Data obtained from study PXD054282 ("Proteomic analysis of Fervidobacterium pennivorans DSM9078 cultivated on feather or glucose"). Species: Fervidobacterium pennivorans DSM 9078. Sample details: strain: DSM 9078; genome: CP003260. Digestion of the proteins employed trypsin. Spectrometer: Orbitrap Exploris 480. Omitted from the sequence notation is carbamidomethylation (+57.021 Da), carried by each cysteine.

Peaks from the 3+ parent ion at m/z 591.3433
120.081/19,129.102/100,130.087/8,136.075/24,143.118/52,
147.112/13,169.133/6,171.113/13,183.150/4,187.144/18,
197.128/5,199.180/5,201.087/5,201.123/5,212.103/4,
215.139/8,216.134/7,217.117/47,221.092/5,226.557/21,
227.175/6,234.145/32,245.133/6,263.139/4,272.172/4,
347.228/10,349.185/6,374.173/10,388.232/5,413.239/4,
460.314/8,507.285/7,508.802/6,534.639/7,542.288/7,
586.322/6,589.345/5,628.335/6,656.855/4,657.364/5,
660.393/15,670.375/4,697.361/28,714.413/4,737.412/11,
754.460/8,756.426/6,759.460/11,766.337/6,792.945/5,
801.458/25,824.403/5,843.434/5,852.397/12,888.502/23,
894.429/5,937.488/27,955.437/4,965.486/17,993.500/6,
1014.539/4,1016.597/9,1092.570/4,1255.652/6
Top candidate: AVKNETLKEVAEIISK
Conf.: 99%
Chemical formula: C78H138N20O26
Monoisotopic mass: 1771.0091 Da
Mass error: -0.6 ppm
Intensity explained: 63%
Bond coverage: 11 of 15
Protein match: CRISPR-associated protein, Cmr4 family (Ferpe_1534, H9UDK9)
Protein's organism: Fervidobacterium pennivorans
Residues the ladder does not order: A1-V2, N4-E5, T6-L7, A11-E12
Peaks accounted for: 129.10: y1-H2O; 130.09: y1-NH3; 143.12: a2; 147.11: y1; 171.11: b2; 187.14: internal-TL-CO; 197.13: internal-TL-H2O; 199.18: internal-II-CO; 201.09: internal-AE; 201.12: internal-IS; 215.14: internal-TL; 216.13: y2-H2O; 217.12: y2-NH3; 227.18: internal-II; 234.15: y2; 263.14: b5-NH3++; 347.23: y3; 413.24: internal-VAEI; 460.31: y4; 507.29: b9++; 508.80: y9++; 534.64: y14+++; 542.29: b5; 656.86: b12++; 660.39: y6; 737.41: y13++; 756.43: b7; 759.46: y7; 792.95: y14-NH3++; 801.46: y14++; 888.50: y8; 1016.60: y9